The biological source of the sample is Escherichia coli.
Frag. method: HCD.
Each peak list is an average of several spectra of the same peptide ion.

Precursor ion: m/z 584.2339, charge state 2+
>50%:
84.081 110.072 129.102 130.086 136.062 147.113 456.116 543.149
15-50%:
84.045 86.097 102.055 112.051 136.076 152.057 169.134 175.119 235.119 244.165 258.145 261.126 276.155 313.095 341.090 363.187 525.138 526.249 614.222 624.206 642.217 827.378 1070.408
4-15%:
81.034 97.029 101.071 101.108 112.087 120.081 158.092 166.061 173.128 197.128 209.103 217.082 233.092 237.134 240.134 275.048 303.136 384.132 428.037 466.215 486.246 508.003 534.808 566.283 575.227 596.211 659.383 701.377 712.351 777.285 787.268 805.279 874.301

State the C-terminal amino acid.
Lysine, symbol K.

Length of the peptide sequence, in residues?
The peptide is 9 residues long.

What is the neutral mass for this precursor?
1166.453 Da, i.e. (m/z − 1.00728) × 2.

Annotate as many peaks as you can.
y1 +K 147.113; y2 +E 276.155; y3 +S 363.187; y4 +Y 526.249; y6 +SV 712.351; y7 +D 827.378; y8 +Y(ph) 1070.408; b2 +PY(ph) 341.090; b3 +D 456.116; b4 +S 543.149; b5 +V 642.217; b6 +Y 805.279; y1-H2O 129.102; y1-NH3 130.086; y2-H2O 258.145; b4-H2O 525.138; b5-H2O 624.206; b6-H2O 787.268; b7-H2O 874.301; a2 313.095; a5 614.222; a6 777.285; p-H2O++ 575.227; internal-SE 217.082; immonium E-H2O 84.045; immonium K-NH3 84.081; immonium K 101.108; immonium E 102.055; immonium Y 136.076

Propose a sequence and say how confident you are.
PY(ph)DSVYSEK
Certainty: 99%
Could also be: none close